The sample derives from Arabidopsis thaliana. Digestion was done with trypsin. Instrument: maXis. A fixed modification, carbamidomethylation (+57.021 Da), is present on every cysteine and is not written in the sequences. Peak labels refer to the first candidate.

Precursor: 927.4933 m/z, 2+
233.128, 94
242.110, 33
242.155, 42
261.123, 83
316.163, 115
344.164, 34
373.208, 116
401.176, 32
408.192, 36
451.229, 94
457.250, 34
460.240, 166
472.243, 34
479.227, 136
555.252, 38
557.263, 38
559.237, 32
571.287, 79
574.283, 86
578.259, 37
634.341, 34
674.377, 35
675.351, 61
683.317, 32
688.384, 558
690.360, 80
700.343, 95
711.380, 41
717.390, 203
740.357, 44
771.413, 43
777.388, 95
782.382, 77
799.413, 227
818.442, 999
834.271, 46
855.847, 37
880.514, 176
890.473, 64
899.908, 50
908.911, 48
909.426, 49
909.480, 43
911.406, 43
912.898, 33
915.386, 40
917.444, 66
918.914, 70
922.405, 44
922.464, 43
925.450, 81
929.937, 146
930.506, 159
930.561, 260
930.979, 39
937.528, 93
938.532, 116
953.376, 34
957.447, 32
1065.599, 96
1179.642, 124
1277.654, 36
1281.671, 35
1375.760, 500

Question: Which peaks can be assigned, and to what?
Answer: y3 at 373.208, y4 at 460.240, y8 at 880.514, y9 at 937.528, y10 at 1065.599, y11 at 1179.642, y13 at 1375.760, y13++ at 688.384, y15++ at 818.442, b3 at 316.163, b4 at 479.227, b6 at 675.351, b8 at 917.444, b12 at 1281.671, b9-NH3 at 957.447, int. PY-CO at 233.128, int. PY at 261.123, int. PYPVN at 571.287

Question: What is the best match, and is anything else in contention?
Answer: FAPYPVNQGPPILSPEK
Match probability: 99%
Runners-up: none close

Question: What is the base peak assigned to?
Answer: m/z 818.442 is labelled y15++, which refers to the last 15 residues (PYPVNQGPPILSPEK), charge 2+.